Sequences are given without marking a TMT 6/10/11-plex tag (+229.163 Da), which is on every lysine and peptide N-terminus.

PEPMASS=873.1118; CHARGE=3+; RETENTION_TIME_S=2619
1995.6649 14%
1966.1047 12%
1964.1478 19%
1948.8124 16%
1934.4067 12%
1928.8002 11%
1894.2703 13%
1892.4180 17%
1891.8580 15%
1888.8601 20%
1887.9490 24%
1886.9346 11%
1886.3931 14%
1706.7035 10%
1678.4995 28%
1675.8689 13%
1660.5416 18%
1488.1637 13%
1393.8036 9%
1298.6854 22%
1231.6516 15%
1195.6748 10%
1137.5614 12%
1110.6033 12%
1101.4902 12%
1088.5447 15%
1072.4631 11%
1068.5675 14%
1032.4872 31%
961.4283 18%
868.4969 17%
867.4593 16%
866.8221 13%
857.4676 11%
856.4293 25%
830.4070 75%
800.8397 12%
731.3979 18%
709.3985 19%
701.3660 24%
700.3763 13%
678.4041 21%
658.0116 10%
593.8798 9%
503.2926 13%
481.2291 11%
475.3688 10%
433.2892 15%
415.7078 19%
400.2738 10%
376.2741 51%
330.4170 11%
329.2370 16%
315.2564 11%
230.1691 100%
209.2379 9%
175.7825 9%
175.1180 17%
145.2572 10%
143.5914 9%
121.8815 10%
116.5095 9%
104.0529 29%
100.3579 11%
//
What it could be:
1. AEEAAEMAISSPLLEDIDLSGAR (very likely)
Mods: only the fixed ones; Bonds covered: 8 of 22
Peaks accounted for: 104.0529 -> immonium M | 175.1180 -> y1 | 230.1691 -> cleaved tag | 503.2926 -> y5 | 701.3660 -> b5 | 731.3979 -> y7 | 830.4070 -> b6 | 1032.4872 -> b8 | 1088.5447 -> y10 | 1298.6854 -> y12 | 1886.9346 -> b16 | 1887.9490 -> b16 iso1

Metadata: TMT-labelled peptides; LC-MS/MS with Top10 HCD, isolation window 2, stepped collision energy 45, 60 min gradient. Digestion was done with trypsin. Which fragmentation method? HCD.